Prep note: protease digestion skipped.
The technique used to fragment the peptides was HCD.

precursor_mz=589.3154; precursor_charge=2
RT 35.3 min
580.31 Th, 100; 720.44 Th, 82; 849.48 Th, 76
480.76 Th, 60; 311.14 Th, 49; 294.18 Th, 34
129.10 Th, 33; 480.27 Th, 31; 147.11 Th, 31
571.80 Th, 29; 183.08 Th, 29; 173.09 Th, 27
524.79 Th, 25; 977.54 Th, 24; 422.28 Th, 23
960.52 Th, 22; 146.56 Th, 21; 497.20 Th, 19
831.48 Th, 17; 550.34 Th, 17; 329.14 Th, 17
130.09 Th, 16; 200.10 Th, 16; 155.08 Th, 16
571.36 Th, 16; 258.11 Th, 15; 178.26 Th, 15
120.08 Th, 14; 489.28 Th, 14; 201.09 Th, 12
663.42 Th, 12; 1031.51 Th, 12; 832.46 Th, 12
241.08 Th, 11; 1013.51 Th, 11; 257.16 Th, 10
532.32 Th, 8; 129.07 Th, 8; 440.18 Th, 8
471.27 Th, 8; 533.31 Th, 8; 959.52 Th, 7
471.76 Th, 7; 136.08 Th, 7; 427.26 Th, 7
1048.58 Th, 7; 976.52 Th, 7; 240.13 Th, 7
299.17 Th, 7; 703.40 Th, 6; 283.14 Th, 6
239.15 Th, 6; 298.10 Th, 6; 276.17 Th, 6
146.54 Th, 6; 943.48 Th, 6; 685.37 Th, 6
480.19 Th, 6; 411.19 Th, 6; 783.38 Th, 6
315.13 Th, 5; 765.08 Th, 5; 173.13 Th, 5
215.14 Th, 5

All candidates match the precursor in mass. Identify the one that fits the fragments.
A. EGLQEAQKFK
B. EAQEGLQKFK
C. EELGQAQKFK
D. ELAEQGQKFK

EAQEGLQKFK, listed as B. Totals of matched b and y ions: 7 for A, 14 for B, 7 for C and 7 for D.

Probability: 0.99
Fragment ions: 147.11 y_1 +K, 294.18 y_2 +F, 422.28 y_3 +K, 550.34 y_4 +Q, 663.42 y_5 +L, 720.44 y_6 +G, 849.48 y_7 +E, 977.54 y_8 +Q, 489.28 y_8^2, 1048.58 y_9 +A, 524.79 y_9^2, 201.09 b_2 +EA, 329.14 b_3 +Q, 1031.51 b_9, 129.10 y_1-H2O, 130.09 y_1-NH3, 276.17 y_2-H2O, 532.32 y_4-H2O, 533.31 y_4-NH3, 831.48 y_7-H2O, 832.46 y_7-NH3, 959.52 y_8-H2O, 960.52 y_8-NH3, 480.27 y_8-H2O^2, 480.76 y_8-NH3^2, 183.08 b_2-H2O, 311.14 b_3-H2O, 440.18 b_4-H2O, 497.20 b_5-H2O, 1013.51 b_9-H2O, 173.09 a_2, 580.31 parent-H2O^2, 200.10 internal AQ, 257.16 internal QK, 258.11 internal QE, 299.17 internal GLQ, 315.13 internal QEG, 427.26 internal GLQK, 120.08 immonium F